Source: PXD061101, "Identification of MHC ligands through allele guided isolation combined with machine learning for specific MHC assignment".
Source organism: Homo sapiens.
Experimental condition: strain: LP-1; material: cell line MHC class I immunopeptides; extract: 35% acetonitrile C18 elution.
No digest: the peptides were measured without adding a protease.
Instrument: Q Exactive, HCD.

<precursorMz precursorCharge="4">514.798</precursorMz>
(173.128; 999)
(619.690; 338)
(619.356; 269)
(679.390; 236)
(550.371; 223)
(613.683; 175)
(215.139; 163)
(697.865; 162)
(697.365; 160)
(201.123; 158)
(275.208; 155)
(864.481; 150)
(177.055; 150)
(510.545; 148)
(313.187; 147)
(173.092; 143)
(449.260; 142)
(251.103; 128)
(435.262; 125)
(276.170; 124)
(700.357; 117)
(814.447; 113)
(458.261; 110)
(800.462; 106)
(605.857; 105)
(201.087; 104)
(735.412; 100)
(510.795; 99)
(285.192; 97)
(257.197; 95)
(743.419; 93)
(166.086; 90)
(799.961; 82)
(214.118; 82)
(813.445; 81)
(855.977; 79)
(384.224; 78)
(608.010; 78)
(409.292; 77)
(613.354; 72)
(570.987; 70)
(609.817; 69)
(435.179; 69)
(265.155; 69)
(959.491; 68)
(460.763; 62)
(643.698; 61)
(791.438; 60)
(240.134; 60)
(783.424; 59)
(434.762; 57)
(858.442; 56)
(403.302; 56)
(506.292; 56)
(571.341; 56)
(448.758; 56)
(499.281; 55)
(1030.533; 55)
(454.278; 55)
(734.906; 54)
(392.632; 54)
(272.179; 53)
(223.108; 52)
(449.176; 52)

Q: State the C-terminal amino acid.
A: K, lysine.

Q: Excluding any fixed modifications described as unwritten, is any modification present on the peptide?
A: None.

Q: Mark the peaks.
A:
* 275.208 = y2 +KK
* 403.302 = y3 +K
* 550.371 = y4 +F
* 605.857 = y9 2+
* 679.390 = y10 2+ +F
* 743.419 = y11 2+ +Q
* 799.961 = y12 2+ +L
* 864.481 = y13 2+ +E
* 619.356 = y14 3+ +K
* 201.123 = b2 +SI
* 458.261 = b4 +KE
* 571.341 = b5 +L
* 697.365 = b11 2+
* 257.197 = y2-H2O
* 734.906 = y11-NH3 2+
* 855.977 = y13-NH3 2+
* 173.128 = a2
* 510.545 = precursor-NH3 4+
* 276.170 = int. FK
* 510.795 = precursor-NH3 4+ iso1
* 619.690 = y14 3+ iso1
* 697.865 = b11 2+ iso1
* 800.462 = y12 2+ iso1

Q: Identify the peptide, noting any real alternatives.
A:
1. SIKELQFYRNNIFKKK: high

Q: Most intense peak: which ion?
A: The peak at m/z 173.128 is the ion a2, which here means the first 2 residues (SI), charge 1+, minus CO.

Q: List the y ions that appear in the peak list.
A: y2, y3, y4, y9, y10, y11, y12, y13 and y14.